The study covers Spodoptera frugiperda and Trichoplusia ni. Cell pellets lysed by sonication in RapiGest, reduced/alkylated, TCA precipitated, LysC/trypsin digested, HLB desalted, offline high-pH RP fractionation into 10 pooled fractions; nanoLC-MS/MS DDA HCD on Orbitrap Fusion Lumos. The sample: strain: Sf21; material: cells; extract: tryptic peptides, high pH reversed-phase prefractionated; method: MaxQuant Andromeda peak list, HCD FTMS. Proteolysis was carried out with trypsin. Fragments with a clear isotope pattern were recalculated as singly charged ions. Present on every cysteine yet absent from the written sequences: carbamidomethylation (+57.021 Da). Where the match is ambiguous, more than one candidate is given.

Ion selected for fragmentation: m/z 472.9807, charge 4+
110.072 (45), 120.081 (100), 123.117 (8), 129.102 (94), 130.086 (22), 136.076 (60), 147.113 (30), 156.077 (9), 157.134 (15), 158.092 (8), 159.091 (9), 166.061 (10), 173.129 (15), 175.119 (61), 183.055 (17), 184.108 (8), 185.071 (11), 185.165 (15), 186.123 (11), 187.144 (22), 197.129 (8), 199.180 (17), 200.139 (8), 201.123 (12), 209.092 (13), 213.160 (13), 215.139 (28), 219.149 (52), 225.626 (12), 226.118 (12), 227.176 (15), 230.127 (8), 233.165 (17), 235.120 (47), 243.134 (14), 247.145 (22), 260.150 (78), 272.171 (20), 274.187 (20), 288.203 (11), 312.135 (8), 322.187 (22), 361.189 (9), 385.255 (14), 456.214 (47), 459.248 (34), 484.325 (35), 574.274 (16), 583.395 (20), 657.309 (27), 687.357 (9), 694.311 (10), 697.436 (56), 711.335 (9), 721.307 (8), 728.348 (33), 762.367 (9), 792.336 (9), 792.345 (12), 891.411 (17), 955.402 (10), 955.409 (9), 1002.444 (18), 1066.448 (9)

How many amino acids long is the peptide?
It contains 15 residues.

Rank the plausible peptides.
DKPHTLLEYAM(ox)DHFR
How sure: 0.98

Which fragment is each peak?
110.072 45 immonium H
120.081 100 immonium F
123.117 8 ?
129.102 94 ?
130.086 22 ?
136.076 60 immonium Y
147.113 30 ?
156.077 9 ?
157.134 15 ?
158.092 8 y1-NH3
159.091 9 ?
166.061 10 ?
173.129 15 ?
175.119 61 y1
183.055 17 ?
184.108 8 ?
185.071 11 ?
185.165 15 ?
186.123 11 ?
187.144 22 ?
197.129 8 ?
199.180 17 ?
200.139 8 ?
201.123 12 ?
209.092 13 ?
213.160 13 ?
215.139 28 ?
219.149 52 ?
225.626 12 ?
226.118 12 b2-H2O
227.176 15 ?
230.127 8 y3++
233.165 17 ?
235.120 47 ?
243.134 14 ?
247.145 22 ?
260.150 78 ?
272.171 20 ?
274.187 20 ?
288.203 11 ?
312.135 8 ?
322.187 22 y2
361.189 9 ?
385.255 14 ?
456.214 47 ?
459.248 34 y3
484.325 35 ?
574.274 16 y4
583.395 20 ?
657.309 27 y5-CH4SO
687.357 9 ?
694.311 10 ?
697.436 56 ?
711.335 9 ?
721.307 8 y5
728.348 33 y6-CH4SO
762.367 9 ?
792.336 9 ?
792.345 12 y6
891.411 17 y7-CH4SO
955.402 10 ?
955.409 9 y7
1002.444 18 ?
1066.448 9 y8-H2O

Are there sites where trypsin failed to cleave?
None present.